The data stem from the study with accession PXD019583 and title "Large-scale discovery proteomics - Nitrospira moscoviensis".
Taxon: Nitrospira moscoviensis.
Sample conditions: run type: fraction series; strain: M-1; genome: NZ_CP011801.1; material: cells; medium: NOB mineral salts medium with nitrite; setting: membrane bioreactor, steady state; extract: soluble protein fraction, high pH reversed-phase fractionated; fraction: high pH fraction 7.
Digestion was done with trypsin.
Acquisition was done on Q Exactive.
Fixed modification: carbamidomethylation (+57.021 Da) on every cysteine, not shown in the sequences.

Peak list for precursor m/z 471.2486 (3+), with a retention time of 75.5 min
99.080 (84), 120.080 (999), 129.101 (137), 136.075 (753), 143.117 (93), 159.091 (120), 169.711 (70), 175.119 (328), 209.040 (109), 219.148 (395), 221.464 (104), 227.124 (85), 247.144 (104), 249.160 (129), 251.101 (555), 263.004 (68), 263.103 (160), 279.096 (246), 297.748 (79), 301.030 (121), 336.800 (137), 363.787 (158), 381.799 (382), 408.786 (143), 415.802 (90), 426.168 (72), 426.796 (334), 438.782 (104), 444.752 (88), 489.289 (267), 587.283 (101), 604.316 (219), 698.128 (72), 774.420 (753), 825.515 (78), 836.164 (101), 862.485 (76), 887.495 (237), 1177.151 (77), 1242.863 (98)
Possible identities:
* VFDYLGLDWKR 0.99
Modified residues: none
Theoretical neutral mass: 1410.7296 Da
Error: -4.0 ppm
Matched intensity: 63%
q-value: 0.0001
Protein: GDP-mannose 4,6-dehydratase (MUR, A0A0K2GG12)
Residues whose order the peaks leave open: V1-F2, D3-Y4, G6-L7, W9-K10
Labelled peaks:
99.080 84 unknown
120.080 999 imm. F
129.101 137 unknown
136.075 753 imm. Y
143.117 93 unknown
159.091 120 imm. W
169.711 70 unknown
175.119 328 y1
209.040 109 unknown
219.148 395 a2
221.464 104 unknown
227.124 85 unknown
247.144 104 b2
249.160 129 unknown
251.101 555 internal DY-CO
263.004 68 unknown
263.103 160 internal FD
279.096 246 internal DY
297.748 79 unknown
301.030 121 unknown
336.800 137 unknown
363.787 158 unknown
381.799 382 unknown
408.786 143 unknown
415.802 90 unknown
426.168 72 unknown
426.796 334 unknown
438.782 104 unknown
444.752 88 unknown
489.289 267 y3
587.283 101 y4-NH3
604.316 219 y4
698.128 72 unknown
774.420 753 y6
825.515 78 unknown
836.164 101 unknown
862.485 76 unknown
887.495 237 y7
1177.151 77 unknown
1242.863 98 unknown